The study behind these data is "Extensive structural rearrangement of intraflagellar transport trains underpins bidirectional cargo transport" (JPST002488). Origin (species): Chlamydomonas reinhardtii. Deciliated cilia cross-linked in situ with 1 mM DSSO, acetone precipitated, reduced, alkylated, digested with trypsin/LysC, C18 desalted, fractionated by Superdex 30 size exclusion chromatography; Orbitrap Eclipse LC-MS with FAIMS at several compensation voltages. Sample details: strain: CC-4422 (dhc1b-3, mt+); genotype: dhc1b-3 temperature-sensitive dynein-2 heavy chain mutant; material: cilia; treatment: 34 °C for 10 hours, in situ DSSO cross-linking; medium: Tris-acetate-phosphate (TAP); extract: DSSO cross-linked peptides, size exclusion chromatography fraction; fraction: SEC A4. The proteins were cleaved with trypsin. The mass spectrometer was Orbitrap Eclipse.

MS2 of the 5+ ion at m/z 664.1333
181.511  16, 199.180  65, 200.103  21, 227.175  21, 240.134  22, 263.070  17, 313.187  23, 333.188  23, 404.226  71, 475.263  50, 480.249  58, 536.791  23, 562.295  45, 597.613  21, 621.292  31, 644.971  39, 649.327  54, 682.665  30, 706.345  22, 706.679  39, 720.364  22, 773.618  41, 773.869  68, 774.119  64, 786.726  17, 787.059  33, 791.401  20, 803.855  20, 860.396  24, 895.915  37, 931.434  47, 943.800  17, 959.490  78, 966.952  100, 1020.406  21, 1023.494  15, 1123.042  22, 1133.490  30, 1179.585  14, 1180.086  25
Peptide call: HFDLDGDGYISKEELAAALAQLPAAASSAASAR - 99%
Explained intensity: 78%; Bonds covered: 18 of 32; Neutral mass: 3315.630 Da; Stretches of unproven order: H1-Y9, S11-E14, P23-A24, S31-R33
Explained peaks: {"internal AQ": 200.103, "internal PAA": 240.134, "internal LAQ": 313.187, "y(3)": 333.188, "y(4)": 404.226, "y(5)": 475.263, "y(11)²⁺": 480.249, "y(12)²⁺": 536.791, "y(6)": 562.295, "b(16)³⁺": 597.613, "b(17)³⁺": 621.292, "b(18)³⁺": 644.971, "y(7)": 649.327, "b(19)³⁺": 682.665, "b(20)³⁺": 706.345, "b(20)³⁺ iso1": 706.679, "y(8)": 720.364, "b(22)³⁺": 786.726, "b(22)³⁺ iso1": 787.059, "y(9)": 791.401, "b(14)²⁺": 803.855, "b(15)²⁺": 860.396, "b(16)²⁺": 895.915, "b(17)²⁺": 931.434, "y(11)": 959.490, "b(18)²⁺": 966.952, "b(9)": 1020.406, "b(19)²⁺": 1023.494, "b(21)²⁺": 1123.042, "b(10)": 1133.490, "b(22)²⁺": 1179.585, "b(22)²⁺ iso1": 1180.086}